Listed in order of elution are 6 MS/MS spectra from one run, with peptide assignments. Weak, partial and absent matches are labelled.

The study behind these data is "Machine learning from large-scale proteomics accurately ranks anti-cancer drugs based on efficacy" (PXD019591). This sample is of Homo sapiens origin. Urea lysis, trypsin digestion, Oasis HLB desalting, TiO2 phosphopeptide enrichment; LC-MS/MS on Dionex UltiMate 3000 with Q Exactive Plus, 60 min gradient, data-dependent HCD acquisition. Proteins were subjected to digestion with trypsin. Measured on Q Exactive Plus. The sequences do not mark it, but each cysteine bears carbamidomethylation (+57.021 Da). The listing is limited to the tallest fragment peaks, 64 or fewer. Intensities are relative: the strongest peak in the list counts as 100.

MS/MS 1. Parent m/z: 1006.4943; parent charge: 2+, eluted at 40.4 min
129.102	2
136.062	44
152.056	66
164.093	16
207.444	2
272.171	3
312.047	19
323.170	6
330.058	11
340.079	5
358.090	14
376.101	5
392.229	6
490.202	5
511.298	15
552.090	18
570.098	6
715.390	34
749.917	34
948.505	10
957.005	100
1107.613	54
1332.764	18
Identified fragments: 272.17 (y2), 490.20 (int. PS[+79.9663]PK), 511.30 (y5), 749.92 (y15-H3PO4^2), 1107.61 (y11), 1332.76 (y13)
Peptide call: ASQEPS[+79.9663]PKPGTEVIPAAPR [0.90]
Source protein: FLYWCH family member 2 (FLYWCH2, Q96CP2)

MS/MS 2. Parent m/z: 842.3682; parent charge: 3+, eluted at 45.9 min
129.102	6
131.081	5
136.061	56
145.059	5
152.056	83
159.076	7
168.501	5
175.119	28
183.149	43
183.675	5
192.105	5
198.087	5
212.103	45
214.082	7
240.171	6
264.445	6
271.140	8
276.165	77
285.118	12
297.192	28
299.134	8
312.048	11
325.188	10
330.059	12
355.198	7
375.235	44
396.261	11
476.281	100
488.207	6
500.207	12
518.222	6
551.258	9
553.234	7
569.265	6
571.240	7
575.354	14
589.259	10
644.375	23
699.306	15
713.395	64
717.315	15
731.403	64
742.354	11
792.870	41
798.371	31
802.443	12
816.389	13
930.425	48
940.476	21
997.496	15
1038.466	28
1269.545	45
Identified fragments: 131.08 (a2), 145.06 (int. SG), 159.08 (b2), 175.12 (y1), 212.10 (b3-H2O), 276.17 (y2), 299.13 (b4-H2O), 325.19 (int. GGPI), 355.20 (int. GPIS), 375.24 (y3), 476.28 (y4), 500.21 (b7-H2O), 518.22 (b7), 571.24 (b8-H2O), 575.35 (y5), 589.26 (b8), 644.38 (y6-H3PO4), 699.31 (b9-H2O), 717.32 (b9), 731.40 (y7-H3PO4), 742.35 (y6), 798.37 (b10-H2O), 802.44 (y8-H3PO4), 816.39 (b10), 930.43 (b12)
Peptide call: ASASGSGAQVGGPISS[+79.9663]GSSASS[+79.9663]VTVTR [0.25]; ASASGSGAQVGGPIS[+79.9663]SGSSASS[+79.9663]VTVTR [0.25]; ASASGSGAQVGGPISSGS[+79.9663]SASS[+79.9663]VTVTR [0.25]; ASASGSGAQVGGPISSGSS[+79.9663]ASS[+79.9663]VTVTR [0.20]
The doubt is over which residue is modified.
Source protein: Prelamin-A/C (LMNA, P02545)

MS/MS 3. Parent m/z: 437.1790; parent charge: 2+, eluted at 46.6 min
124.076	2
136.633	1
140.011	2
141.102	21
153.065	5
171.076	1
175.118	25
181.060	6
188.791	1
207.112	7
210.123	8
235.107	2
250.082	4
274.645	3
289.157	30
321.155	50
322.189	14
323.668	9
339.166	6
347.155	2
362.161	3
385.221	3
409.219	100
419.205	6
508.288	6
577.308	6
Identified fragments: 171.08 (a2), 175.12 (y1), 181.06 (b2-H2O), 207.11 (int. SF-CO), 235.11 (int. SF), 289.16 (y5-H3PO4^2), 322.19 (y2), 409.22 (y3), 508.29 (y4), 577.31 (y5-H3PO4)
Peptide call: [-17.0265]-QSS[+79.9663]VSFR [0.75]; [-17.0265]-QS[+79.9663]SVSFR [0.25]
The doubt is over which residue is modified.
Source protein: Keratin, type II cytoskeletal 5 (KRT5, P13647)

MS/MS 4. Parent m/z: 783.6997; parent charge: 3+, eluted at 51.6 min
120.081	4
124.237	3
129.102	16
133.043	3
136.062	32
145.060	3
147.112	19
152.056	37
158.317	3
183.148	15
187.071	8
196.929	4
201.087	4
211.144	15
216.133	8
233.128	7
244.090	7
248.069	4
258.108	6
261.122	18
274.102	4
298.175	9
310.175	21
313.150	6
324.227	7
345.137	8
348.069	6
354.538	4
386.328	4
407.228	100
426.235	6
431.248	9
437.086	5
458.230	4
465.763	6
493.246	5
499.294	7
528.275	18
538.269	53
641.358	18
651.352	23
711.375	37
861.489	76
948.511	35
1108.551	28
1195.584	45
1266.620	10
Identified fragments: 129.10 (y1-H2O), 133.04 (imm(C(cam))), 145.06 (int. SG), 147.11 (y1), 183.15 (int. PI-CO), 187.07 (int. GE), 201.09 (int. EA), 211.14 (int. PI), 216.13 (b2), 248.07 (int. SC), 258.11 (int. GEA), 261.12 (y4-NH3^2), 274.10 (int. SGE), 298.18 (int. SPI), 310.18 (y2), 324.23 (int. PII), 345.14 (int. SGEA), 407.23 (y3), 431.25 (y7^2), 465.76 (y8-H2O^2), 493.25 (b11-H3PO4^2), 528.28 (b6-H3PO4), 538.27 (y4), 641.36 (b7-H3PO4), 651.35 (y5), 861.49 (y7), 1108.55 (y9), 1195.58 (y10), 1266.62 (y11)
Peptide call: SKS[+79.9663]TAALSGEAASCSPIIMPYK [0.50]; SKST[+79.9663]AALSGEAASCSPIIMPYK [0.35]; S[+79.9663]KSTAALSGEAASCSPIIMPYK [0.10]
The doubt is over which residue is modified.
Source protein: Ensconsin (MAP7, Q14244)

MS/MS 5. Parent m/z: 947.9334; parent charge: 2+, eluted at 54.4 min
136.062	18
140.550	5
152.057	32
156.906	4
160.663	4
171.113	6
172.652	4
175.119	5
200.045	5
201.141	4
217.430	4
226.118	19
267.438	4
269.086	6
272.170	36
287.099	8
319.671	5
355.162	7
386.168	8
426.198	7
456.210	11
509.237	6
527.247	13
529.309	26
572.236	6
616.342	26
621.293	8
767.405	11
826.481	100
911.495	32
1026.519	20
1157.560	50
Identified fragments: 171.11 (a2), 175.12 (y1), 226.12 (int. PQ), 272.17 (y2), 355.16 (int. PQE), 426.20 (int. PQEA), 456.21 (b4), 509.24 (b5-H2O), 527.25 (b5), 529.31 (y5), 911.50 (y9-H3PO4), 1026.52 (y10-H3PO4), 1157.56 (y11-H3PO4)
Peptide call: TPQEAIMDGT[+79.9663]EIAVSPR [0.60]; TPQEAIMDGTEIAVS[+79.9663]PR [0.40]
The doubt is over which residue is modified.
Source protein: E3 ubiquitin-protein ligase RING1 (RING1, Q06587)

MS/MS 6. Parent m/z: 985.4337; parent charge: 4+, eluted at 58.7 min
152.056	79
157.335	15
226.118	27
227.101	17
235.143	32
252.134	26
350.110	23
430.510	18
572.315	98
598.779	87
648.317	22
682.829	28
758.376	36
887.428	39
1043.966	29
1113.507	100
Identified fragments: 227.10 (int. EP), 235.14 (a2), 350.11 (int. PAT[+79.9663]), 572.32 (y5), 598.78 (y11-H3PO4^2), 682.83 (y13-H3PO4^2), 758.38 (y7), 887.43 (y8), 1113.51 (b10)
Peptide call: YVEPPEMIGPM[+15.9949]RPEQFSDEVEPAT[+79.9663]PEEGEPATQR [0.60]; something unlisted [0.40]